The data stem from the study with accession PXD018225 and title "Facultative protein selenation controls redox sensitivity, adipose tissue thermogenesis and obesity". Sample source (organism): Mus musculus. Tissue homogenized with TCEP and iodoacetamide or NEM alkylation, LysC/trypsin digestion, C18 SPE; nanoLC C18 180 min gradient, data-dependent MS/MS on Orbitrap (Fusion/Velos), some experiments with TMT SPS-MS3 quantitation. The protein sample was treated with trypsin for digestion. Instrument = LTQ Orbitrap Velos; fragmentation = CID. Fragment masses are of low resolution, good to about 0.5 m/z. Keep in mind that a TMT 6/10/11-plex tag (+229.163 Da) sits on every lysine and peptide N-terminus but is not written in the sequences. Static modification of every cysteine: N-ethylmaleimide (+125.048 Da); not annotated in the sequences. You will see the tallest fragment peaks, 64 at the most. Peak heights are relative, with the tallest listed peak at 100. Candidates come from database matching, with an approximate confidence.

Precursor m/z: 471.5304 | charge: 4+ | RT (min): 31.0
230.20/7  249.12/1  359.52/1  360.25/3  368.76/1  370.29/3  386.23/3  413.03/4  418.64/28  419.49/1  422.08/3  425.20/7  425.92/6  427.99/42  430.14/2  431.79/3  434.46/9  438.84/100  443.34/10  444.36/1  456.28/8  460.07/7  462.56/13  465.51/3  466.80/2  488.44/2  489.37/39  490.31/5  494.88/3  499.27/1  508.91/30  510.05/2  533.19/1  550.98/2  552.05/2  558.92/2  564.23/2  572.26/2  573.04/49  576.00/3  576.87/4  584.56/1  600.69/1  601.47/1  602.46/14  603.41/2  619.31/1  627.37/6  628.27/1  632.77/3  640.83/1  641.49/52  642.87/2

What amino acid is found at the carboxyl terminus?
Leucine or isoleucine (L/I)

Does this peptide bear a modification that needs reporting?
Modifications to report: none.

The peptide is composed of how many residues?
Residue count: 11.

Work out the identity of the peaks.
y2 at 489.37; y3 at 602.46; y5^2+ at 434.46; y9^3+ at 462.56; b6^2+ at 508.91; b7^2+ at 573.04; b8^2+ at 641.49; b8^3+ at 427.99; y2 iso1 at 490.31; y3 iso1 at 603.41

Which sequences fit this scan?
#1 LREQMEQHLKL | firm